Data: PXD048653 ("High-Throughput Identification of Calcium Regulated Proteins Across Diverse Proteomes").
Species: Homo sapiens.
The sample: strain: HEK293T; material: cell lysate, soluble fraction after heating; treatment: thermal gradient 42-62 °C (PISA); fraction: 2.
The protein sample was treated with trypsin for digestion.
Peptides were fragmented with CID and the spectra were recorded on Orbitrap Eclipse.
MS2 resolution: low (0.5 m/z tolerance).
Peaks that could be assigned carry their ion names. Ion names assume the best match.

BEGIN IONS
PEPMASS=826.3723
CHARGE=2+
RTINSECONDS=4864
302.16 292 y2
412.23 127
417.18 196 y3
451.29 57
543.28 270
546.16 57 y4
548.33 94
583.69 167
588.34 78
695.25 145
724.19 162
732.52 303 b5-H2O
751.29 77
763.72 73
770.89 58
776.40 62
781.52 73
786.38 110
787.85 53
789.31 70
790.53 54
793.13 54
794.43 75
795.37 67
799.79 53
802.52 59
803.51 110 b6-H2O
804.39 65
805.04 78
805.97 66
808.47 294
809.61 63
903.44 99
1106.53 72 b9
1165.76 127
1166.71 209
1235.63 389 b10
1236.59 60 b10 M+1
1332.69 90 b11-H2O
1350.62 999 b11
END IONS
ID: (tmtpro)-ESDGGAGDLEDPW
How sure: 0.90
PTMs: a TMTpro tag on the N-terminus
Matched intensity: 46%
Cleavages seen: 3 of 12
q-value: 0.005